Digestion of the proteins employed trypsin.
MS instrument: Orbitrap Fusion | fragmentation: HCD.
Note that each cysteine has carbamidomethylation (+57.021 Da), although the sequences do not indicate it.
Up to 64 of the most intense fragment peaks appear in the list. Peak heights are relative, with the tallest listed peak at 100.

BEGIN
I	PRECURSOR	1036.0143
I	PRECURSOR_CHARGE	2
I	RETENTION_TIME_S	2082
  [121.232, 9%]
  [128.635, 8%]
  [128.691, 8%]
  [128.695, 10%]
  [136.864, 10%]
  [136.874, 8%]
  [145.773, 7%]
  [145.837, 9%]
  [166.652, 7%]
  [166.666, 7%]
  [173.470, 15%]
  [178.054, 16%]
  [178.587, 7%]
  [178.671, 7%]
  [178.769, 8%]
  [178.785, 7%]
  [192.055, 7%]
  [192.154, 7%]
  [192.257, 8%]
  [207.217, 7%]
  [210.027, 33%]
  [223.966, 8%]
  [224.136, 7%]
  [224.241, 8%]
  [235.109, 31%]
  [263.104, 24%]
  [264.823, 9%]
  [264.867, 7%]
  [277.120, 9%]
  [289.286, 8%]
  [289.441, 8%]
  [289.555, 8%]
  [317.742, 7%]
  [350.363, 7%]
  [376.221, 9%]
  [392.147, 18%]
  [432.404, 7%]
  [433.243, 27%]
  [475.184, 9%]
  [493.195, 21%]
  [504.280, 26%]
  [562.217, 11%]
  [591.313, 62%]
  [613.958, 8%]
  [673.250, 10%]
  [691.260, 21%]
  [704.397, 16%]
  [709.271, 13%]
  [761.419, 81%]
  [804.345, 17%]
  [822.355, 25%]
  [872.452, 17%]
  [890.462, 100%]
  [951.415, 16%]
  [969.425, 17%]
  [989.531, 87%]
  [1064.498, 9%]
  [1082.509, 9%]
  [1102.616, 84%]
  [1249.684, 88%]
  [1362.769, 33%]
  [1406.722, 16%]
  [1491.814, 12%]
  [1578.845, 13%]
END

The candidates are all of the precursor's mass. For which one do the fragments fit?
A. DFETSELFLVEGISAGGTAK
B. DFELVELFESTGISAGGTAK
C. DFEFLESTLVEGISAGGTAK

Best fit: A

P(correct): 0.99
Assigned peaks:
y4	376.221
y5	433.243
y6	504.280
y7	591.313
y8	704.397
y9	761.419
y10	890.462
y11	989.531
y12	1102.616
y13	1249.684
y14	1362.769
y15	1491.814
y16	1578.845
b2	263.104
b3	392.147
b4	493.195
b6	709.271
b7	822.355
b8	969.425
b9	1082.509
y10-H2O	872.452
b4-H2O	475.184
b5-H2O	562.217
b6-H2O	691.260
b7-H2O	804.345
b8-H2O	951.415
b9-H2O	1064.498
a2	235.109
int. FE	277.120